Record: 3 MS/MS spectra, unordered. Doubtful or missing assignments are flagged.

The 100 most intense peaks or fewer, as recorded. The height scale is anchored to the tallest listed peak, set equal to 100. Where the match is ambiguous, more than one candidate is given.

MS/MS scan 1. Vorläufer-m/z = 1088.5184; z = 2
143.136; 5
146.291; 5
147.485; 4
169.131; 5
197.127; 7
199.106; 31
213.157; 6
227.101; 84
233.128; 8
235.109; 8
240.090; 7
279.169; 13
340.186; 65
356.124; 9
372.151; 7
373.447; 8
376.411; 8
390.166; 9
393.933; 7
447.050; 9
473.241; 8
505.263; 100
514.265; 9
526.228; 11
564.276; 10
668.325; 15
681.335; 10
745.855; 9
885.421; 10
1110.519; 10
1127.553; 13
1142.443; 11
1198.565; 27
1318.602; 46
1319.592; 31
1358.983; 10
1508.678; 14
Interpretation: EPM(ox)IGVNQELAYFYPELF 90%
Modified residues: oxidation on M3
Calculated monoisotopic mass: 2175.0234 Da
Share of listed intensity explained: 58%
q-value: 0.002
Source protein: Alpha-S1-casein (CSN1S1, P02662)
Protein's organism: Bos taurus
Precursor neutral mass: 2175.022 Da
Residues whose order the peaks leave open: E1-P2, M3-A11, Y12-F13, P15-E16, L17-F18
Peak labels:
* 279.17 = y2
* 505.26 = y4
* 668.33 = y5
* 227.10 = b2
* 1198.57 = b11
* 356.12 = b3-H2O
* 526.23 = b5-H2O
* 199.11 = a2
* 340.19 = internal PEL
* 372.15 = internal NQE
* 390.17 = internal YPE
* 514.27 = internal PM(ox)IGV

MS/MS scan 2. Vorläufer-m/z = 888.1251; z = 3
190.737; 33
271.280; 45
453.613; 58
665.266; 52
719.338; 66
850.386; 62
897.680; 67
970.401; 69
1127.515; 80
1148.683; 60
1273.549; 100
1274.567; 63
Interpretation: IVEEAPATIAPLAIFEFMEQCAIR 60%
Precursor neutral mass: 2661.353 Da
Peak labels:
* 719.34 = y6
* 850.39 = y7
* 1273.55 = y10

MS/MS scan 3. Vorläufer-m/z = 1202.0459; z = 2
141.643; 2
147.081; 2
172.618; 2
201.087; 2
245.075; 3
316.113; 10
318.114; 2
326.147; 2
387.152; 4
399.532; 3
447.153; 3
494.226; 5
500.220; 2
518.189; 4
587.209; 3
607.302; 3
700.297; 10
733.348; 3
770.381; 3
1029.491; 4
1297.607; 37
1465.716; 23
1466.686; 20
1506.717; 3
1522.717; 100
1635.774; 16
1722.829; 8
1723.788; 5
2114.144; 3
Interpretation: MADEAYSIGPAPSQQSYLSMEK 99%
Modified residues: none
Calculated monoisotopic mass: 2402.0770 Da
Share of listed intensity explained: 79%
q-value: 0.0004
Source protein: Methylcrotonoyl-CoA carboxylase subunit alpha, mitochondrial (MCCC1, Q96RQ3)
Protein's organism: Homo sapiens
Precursor neutral mass: 2402.077 Da
Residues whose order the peaks leave open: M1-D3, P10-A11, P12-S16, S19-K22
Peak labels:
* 494.23 = y4
* 607.30 = y5
* 770.38 = y6
* 1297.61 = y11
* 1465.72 = y13
* 733.35 = y13++
* 1522.72 = y14
* 1635.77 = y15
* 1722.83 = y16
* 318.11 = b3
* 447.15 = b4
* 518.19 = b5
* 201.09 = internal EA
* 245.08 = internal DE
* 316.11 = internal ADE
* 387.15 = internal ADEA

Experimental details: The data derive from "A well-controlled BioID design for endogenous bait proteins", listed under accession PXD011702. Species of origin: Homo sapiens. The study develops a BioID proximity-labelling design for endogenous p53 in which a T2A-BirA* module is knocked into the TP53 locus and a base editor converts T2A cleavage into a p53-BirA* fusion, giving isogenic control and bait populations. Endogenous-design samples are compared with forced overexpression of p53-BirA* and parental controls by label-free quantification after doxorubicin treatment, in biological triplicate. Proteolysis: trypsin. The spectra were recorded on Q Exactive. The software merged each recognised isotope cluster into one peak at charge 1.